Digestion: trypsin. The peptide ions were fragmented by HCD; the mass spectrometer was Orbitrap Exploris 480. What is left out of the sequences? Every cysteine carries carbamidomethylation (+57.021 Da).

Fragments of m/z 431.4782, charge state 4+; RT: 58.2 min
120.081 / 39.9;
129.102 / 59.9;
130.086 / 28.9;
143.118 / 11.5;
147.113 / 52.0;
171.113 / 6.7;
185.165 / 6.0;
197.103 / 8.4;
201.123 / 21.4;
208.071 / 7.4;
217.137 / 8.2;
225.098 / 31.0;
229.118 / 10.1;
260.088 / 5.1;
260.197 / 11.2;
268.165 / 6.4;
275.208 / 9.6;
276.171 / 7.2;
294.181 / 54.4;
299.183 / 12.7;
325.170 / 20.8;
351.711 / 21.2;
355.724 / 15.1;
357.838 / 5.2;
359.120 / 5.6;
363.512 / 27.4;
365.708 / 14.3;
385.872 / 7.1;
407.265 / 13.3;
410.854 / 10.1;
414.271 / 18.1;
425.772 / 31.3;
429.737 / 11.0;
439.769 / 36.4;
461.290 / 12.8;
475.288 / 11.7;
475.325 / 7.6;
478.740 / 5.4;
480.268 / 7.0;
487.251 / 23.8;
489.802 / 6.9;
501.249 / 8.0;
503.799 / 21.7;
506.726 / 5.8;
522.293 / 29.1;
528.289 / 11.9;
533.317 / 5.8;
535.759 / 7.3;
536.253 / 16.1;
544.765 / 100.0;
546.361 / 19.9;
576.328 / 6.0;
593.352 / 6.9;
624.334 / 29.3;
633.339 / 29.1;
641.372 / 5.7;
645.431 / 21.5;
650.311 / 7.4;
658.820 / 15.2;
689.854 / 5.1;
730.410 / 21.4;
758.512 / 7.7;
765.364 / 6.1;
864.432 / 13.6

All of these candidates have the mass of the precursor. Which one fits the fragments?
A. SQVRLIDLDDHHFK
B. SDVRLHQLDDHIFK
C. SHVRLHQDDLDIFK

C, that is, SHVRLHQDDLDIFK.

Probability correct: 99%
Ions assigned:
ion	m/z
y_1 +K	147.11
y_2 +F	294.18
y_3 +I	407.27
y_4 +D	522.29
b_2 +SH	225.10
b_4 +VR	480.27
b_5 +L	593.35
b_6 +H	730.41
b_6++	365.71
b_7++ +Q	429.74
b_8++ +D	487.25
b_8+++	325.17
b_9++ +D	544.77
b_9+++	363.51
b_11++ +LD	658.82
y_1-H2O	129.10
y_1-NH3	130.09
y_2-H2O	276.17
b_5-NH3	576.33
b_8-NH3++	478.74
b_9-H2O++	535.76
b_9-NH3++	536.25
b_11-NH3++	650.31
a_2	197.10
internal-DL-CO	201.12
internal-DL	229.12
internal-QDD	359.12
F immonium	120.08